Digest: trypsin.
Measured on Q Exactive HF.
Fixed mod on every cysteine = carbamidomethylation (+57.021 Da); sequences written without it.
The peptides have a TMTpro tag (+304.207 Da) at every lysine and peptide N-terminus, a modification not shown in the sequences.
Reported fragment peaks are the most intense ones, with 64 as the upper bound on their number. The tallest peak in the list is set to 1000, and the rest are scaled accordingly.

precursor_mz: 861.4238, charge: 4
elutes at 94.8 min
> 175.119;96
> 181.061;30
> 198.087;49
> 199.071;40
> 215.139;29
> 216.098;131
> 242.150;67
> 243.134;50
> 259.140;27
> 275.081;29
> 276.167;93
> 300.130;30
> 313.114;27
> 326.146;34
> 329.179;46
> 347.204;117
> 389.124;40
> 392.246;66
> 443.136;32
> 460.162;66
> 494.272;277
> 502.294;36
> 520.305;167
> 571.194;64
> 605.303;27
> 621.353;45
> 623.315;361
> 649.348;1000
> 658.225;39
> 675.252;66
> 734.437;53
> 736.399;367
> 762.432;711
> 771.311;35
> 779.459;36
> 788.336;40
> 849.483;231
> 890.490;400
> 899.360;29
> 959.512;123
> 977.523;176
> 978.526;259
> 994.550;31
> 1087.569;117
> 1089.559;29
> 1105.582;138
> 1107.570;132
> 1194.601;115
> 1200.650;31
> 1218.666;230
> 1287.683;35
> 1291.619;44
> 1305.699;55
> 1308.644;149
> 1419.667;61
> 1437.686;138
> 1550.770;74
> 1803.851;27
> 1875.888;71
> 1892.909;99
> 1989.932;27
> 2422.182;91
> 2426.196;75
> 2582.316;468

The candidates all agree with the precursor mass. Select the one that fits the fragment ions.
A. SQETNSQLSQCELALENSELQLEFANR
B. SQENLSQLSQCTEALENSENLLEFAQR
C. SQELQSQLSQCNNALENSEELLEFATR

C - SQELQSQLSQCNNALENSEELLEFATR. b and y ions that find a matching peak: 4 for A, 4 for B and 23 for C.

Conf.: 0.99
Assignments: 175.119: y1, 276.167: y2, 347.204: y3, 494.272: y4, 623.315: y5, 736.399: y6, 849.483: y7, 978.526: y8, 1107.570: y9, 1194.601: y10, 1308.644: y11, 1437.686: y12, 1550.770: y13, 392.246: b1, 520.305: b2, 649.348: b3, 762.432: b4, 890.490: b5, 977.523: b6, 1105.582: b7, 1218.666: b8, 1305.699: b9, 1892.909: b14, 259.140: y2-NH3, 605.303: y5-H2O, 1089.559: y9-H2O, 1291.619: y11-NH3, 1419.667: y12-H2O, 502.294: b2-H2O, 959.512: b6-H2O, 1087.569: b7-H2O, 1200.650: b8-H2O, 1287.683: b9-H2O, 1803.851: b13-H2O, 1875.888: b14-NH3, 621.353: a3, 734.437: a4, 198.087: int(QS-H2O), 215.139: int(EL-CO), 216.098: int(QS), 242.150: int(LQ), 243.134: int(EL), 275.081: int(CN), 300.130: int(NNA), 329.179: int(LQS), 389.124: int(CNN), 460.162: int(CNNA)